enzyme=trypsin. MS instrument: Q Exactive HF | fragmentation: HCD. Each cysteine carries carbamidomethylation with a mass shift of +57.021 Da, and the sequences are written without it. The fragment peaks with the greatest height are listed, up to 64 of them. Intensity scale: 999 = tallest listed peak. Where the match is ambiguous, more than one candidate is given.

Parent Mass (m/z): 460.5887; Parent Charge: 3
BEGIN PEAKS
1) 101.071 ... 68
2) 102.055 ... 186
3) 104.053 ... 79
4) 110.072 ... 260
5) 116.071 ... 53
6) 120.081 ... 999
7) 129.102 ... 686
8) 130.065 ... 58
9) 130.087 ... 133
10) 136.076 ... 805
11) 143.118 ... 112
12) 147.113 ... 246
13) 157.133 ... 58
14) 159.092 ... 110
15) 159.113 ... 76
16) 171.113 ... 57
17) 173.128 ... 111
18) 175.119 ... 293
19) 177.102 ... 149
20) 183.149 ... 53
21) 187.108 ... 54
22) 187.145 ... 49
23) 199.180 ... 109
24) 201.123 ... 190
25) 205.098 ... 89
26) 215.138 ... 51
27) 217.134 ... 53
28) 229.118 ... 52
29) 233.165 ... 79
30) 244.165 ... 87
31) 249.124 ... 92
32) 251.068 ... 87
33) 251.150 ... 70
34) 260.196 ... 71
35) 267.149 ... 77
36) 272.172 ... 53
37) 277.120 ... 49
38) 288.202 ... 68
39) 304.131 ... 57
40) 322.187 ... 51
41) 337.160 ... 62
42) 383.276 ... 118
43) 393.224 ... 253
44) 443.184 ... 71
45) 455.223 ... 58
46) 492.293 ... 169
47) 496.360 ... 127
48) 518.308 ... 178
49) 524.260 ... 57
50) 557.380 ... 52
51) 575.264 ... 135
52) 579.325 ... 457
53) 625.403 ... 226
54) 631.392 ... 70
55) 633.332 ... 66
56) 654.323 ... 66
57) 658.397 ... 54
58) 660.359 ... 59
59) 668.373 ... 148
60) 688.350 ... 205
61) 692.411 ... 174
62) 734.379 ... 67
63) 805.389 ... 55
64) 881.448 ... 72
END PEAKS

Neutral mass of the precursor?
The expression (m/z − 1.00728) × 3 evaluates to 1378.744 Da.

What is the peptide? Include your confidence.
KTSEELLSVAFR
Probability: 99%
Could also be: none

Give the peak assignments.
175.119 [y1], 322.187 [y2], 393.224 [y3], 492.293 [y4], 579.325 [y5], 692.411 [y6], 575.264 [b5], 688.350 [b6], 660.359 [a6], 102.055 [E immonium], 120.081 [F immonium]